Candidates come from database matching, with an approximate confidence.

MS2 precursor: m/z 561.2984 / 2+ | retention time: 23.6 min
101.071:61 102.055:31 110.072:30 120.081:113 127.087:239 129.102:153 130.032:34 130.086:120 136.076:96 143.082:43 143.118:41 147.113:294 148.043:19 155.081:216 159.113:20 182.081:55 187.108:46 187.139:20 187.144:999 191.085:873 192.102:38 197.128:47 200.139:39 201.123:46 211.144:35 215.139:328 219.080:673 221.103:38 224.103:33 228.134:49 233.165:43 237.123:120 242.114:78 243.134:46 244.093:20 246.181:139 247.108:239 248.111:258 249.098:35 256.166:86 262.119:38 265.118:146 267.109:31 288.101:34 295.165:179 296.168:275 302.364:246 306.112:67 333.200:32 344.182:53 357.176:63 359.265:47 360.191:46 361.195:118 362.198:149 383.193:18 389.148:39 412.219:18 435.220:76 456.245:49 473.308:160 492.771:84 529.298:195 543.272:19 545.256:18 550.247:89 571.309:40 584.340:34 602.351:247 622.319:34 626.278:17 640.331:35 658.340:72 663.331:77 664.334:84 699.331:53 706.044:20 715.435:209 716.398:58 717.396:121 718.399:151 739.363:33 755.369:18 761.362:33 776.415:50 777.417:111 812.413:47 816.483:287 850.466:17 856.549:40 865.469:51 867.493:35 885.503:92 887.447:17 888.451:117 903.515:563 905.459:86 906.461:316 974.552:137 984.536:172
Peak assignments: [(147.113, "y1 +K"), (246.181, "y2 +V"), (359.265, "y3 +L"), (473.308, "y4 +N"), (602.351, "y5 +E"), (715.435, "y6 +I"), (816.483, "y7 +T"), (903.515, "y8 +S"), (974.552, "y9 +A"), (219.080, "b2 +M[Oxidation]A"), (306.112, "b3 +S"), (129.102, "y1-H2O"), (130.086, "y1-NH3"), (584.340, "y5-H2O"), (885.503, "y8-H2O"), (155.081, "b2-CH4SO"), (242.114, "b3-CH4SO"), (288.101, "b3-H2O"), (389.148, "b4-H2O"), (456.245, "b5-CH4SO"), (699.331, "b7-CH4SO"), (812.413, "b8-CH4SO"), (191.085, "a2"), (529.298, "parent-CH4SO^2"), (344.182, "TIE internal"), (357.176, "IEN internal"), (102.055, "imm. E")]
Candidates, best first:
1. M[Oxidation]ASTIENLVK | 0.99
Mods: oxidation on M1; Calculated mass: 1120.5798 Da; Precursor error: +2.2 ppm; Matched intensity: 42%; Backbone bonds with an ion: 9 of 9; Measured neutral mass: 1120.582 Da

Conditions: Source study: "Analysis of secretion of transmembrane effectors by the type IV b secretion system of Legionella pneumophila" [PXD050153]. Sample source (organism): Legionella pneumophila. Proteolysis: trypsin. Spectra were acquired by HCD fragmentation; the instrument was Q Exactive.